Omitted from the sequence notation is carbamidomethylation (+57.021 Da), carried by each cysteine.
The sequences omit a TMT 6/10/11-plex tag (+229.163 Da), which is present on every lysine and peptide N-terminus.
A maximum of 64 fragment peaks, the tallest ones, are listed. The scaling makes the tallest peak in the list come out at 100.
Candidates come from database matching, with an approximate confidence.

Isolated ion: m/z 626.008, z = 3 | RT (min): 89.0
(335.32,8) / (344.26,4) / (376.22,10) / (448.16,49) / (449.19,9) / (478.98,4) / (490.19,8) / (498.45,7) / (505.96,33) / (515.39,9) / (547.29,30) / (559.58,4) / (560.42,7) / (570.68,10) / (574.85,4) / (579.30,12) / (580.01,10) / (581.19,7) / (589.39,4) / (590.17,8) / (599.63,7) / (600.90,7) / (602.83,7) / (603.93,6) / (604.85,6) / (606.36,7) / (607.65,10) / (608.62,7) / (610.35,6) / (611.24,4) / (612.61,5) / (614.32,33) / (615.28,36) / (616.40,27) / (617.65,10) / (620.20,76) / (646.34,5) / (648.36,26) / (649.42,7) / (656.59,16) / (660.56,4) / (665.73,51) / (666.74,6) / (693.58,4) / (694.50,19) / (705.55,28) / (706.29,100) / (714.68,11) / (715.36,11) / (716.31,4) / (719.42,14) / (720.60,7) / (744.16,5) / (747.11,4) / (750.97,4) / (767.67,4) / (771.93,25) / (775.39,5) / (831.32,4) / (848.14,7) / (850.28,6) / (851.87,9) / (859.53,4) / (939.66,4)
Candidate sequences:
1. LLVEDGTAEATVICR (prob. 99%)
Elemental formula: C77[13C]4H139N20[15N]O27S; Matched intensity: 46%; Backbone bonds with an ion: 6 of 14; Taxon: Mus musculus; Precursor neutral mass: 1875.002 Da; Order not fixed by the main ion series: L1-E9
Assignments:
- 448.16: y(3)
- 449.19: y(3) M+1
- 505.96: b(8)-H2O^2
- 547.29: y(4)
- 579.30: b(9)^2
- 615.28: b(10)^2
- 620.20: p-H2O^3
- 648.36: y(5)
- 649.42: y(5) M+1
- 656.59: b(11)-H2O^2 or a(4)
- 665.73: b(11)^2
- 715.36: b(12)^2
- 719.42: y(6)
- 720.60: y(6) M+1
- 771.93: b(13)^2
- 851.87: b(14)^2

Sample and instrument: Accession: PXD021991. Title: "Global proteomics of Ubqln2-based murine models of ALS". The study covers Homo sapiens and Mus musculus. Recorded for this sample: material: hippocampus; tmt channels: Ubqln2 knockout and wild type littermates mixed; method: TMT10-plex SPS-MS3, Orbitrap Fusion; fraction: 2. Proteolysis: trypsin. Fragmentation | CID. Fragment tolerance: 0.5 m/z.